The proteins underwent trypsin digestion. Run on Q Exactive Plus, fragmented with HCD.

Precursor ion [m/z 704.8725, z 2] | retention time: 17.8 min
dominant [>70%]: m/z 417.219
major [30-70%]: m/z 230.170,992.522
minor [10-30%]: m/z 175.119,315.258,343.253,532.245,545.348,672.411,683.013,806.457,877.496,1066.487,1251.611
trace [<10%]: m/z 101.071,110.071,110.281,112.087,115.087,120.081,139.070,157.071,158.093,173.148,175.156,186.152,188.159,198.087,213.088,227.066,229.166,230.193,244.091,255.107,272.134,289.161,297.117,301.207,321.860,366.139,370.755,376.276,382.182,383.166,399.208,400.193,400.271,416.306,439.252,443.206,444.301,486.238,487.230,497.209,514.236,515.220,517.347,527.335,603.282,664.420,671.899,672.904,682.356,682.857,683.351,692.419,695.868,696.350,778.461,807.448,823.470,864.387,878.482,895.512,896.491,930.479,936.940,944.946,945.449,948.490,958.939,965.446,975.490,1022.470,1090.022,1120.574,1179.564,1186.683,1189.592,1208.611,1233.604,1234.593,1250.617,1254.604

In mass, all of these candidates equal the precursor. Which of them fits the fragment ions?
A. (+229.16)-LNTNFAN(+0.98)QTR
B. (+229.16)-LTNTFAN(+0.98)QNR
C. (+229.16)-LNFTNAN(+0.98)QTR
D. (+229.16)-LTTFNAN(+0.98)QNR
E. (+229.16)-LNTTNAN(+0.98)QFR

D, that is, (+229.16)-LTTFNAN(+0.98)QNR.

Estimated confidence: confident, 99%
Annotation: 175.119 (y1), 289.161 (y2), 417.219 (y3), 532.245 (y4), 603.282 (y5), 864.387 (y7), 965.446 (y8), 1066.487 (y9), 343.253 (b1), 444.301 (b2), 545.348 (b3), 692.419 (b4), 806.457 (b5), 877.496 (b6), 992.522 (b7), 1120.574 (b8), 158.093 (y1-NH3), 272.134 (y2-NH3), 399.208 (y3-H2O), 400.193 (y3-NH3), 514.236 (y4-H2O), 515.220 (y4-NH3), 527.335 (b3-H2O), 975.490 (b7-NH3), 315.258 (a1), 416.306 (a2), 664.420 (a4), 778.461 (a5), 695.868 (precursor-H2O²⁺), 696.350 (precursor-NH3²⁺), 244.091 (int. N(+0.98)Q), 101.071 (Imm-Q), 112.087 (Imm-R-NH3), 120.081 (Imm-F), 230.170 (tag ion)